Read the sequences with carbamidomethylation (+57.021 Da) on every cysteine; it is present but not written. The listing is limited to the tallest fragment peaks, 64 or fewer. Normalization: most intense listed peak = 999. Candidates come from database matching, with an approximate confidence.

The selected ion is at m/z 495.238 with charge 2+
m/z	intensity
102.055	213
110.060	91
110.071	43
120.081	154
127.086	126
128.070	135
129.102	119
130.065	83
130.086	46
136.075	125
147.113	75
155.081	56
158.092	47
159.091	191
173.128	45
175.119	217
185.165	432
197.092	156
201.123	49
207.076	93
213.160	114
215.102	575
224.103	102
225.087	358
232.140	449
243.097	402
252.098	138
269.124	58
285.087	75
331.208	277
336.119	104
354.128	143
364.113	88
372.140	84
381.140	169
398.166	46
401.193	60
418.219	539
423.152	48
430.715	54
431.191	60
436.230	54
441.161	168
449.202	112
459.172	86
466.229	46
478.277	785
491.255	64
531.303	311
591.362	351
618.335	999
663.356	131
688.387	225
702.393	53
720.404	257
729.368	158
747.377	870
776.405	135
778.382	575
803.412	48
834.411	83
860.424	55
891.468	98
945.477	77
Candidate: [Delta:H(2)C(2)]-ESESLWGR
Assignment confidence: 85%
Intensity explained: 51% | Bonds covered: 7 of 7 | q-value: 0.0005
Fragment annotation:
m/z 175.12: y1
m/z 232.14: y2
m/z 418.22: y3
m/z 531.30: y4
m/z 618.34: y5
m/z 747.38: y6
m/z 834.41: y7
m/z 243.10: b2
m/z 372.14: b3
m/z 459.17: b4
m/z 158.09: y1-NH3
m/z 401.19: y3-NH3
m/z 729.37: y6-H2O
m/z 225.09: b2-H2O
m/z 354.13: b3-H2O
m/z 441.16: b4-H2O
m/z 128.07: a1
m/z 215.10: a2
m/z 173.13: internal SL-CO
m/z 201.12: internal SL
m/z 102.06: E immonium
m/z 159.09: W immonium

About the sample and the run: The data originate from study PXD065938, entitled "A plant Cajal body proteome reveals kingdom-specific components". The specimen is from Nicotiana benthamiana. Experimental condition: material: leaf nuclear fractions and isolated Cajal bodies; extract: fluorescence-activated sorted nuclei and particles, crosslink reversed; method: label-free, Orbitrap Exploris 480, top20 HCD; pooled peak list. Protease used: trypsin. Fragments with a clear isotope pattern were recalculated as singly charged ions.